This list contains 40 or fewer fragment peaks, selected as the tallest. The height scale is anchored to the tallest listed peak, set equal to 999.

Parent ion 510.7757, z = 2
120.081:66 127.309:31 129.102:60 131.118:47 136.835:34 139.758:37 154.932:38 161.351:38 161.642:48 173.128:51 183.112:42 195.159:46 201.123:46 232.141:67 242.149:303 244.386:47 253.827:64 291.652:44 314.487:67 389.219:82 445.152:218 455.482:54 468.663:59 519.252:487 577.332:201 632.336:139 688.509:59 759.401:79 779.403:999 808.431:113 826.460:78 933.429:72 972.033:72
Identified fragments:
ion	m/z
Imm-F	120.08
y2	232.14
b2	242.15
b3	389.22
y5	519.25
y6	632.34
y7	779.40
Possible identities:
  LQFLASEGR	95%
Molecular formula: C45H73N13O14; Theoretical neutral mass: 1019.5400 Da; Share of listed intensity explained: 55%; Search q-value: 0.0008; Observed mass: 1019.537 Da

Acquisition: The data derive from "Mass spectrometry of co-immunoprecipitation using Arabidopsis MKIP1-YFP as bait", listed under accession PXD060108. Source organism: Arabidopsis thaliana. Co-immunoprecipitation with anti-YFP beads coupled to shotgun proteomics was used to identify proteins bound to the plastid protein MKIP1 in Arabidopsis lines expressing MKIP1-YFP, with untransformed wild-type (Col-0) plants as controls. Three independent experiments with multiple replicate plants were analysed separately. Sample details: strain: Col-0; extract: anti-YFP co-immunoprecipitate. The protease here was trypsin. Instrument for these spectra: Q Exactive. Processing: isotope clusters collapsed and converted to charge 1; other peaks left as measured.